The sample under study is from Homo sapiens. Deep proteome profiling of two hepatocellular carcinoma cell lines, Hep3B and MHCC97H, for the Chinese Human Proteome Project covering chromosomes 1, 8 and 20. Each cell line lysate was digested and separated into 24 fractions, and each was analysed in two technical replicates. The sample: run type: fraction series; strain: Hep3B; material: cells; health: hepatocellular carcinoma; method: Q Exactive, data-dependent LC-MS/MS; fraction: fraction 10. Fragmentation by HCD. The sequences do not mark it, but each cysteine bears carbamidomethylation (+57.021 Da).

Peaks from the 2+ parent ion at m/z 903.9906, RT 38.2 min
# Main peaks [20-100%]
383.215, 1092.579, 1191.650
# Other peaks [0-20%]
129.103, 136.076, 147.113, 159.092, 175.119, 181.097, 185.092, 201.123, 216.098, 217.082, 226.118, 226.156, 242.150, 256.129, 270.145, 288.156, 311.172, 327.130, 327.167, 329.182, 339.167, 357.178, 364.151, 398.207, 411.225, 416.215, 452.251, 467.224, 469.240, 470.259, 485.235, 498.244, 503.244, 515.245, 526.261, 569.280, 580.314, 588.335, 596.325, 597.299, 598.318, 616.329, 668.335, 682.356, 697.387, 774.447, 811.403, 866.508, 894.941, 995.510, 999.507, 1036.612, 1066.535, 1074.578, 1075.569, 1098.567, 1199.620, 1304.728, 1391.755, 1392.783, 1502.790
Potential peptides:
1. SSIQSIVPALEIAN(+0.98)AHR | 0.99
Modifications: deamidation on N14; Explained intensity: 69%; Backbone bonds with an ion: 12 of 16; Protein match: 60 kDa heat shock protein, mitochondrial (HSPD1, P10809); Residues the ladder does not order: S1-I3, A9-L10, A15-H16
Matched peaks: y1 at 175.119, internal SI at 201.123, internal QS at 216.098, internal IQ at 242.150, b3-H2O at 270.145, b3 at 288.156, internal SIQ-H2O at 311.172, internal SIQ at 329.182, y3 at 383.215, b4-H2O at 398.207, internal PALE at 411.225, b4 at 416.215, b5-H2O at 485.235, y4 at 498.244, b5 at 503.244, y5 at 569.280, a6 at 588.335, y11 2+ at 596.325, b6-H2O at 598.318, b6 at 616.329, y6 at 682.356, b7-H2O at 697.387, y7 at 811.403, y9 at 995.510, y10-H2O at 1074.578, y10-NH3 at 1075.569, y10 at 1092.579, y11 at 1191.650, y12 at 1304.728, y13 at 1391.755, y14-NH3 at 1502.790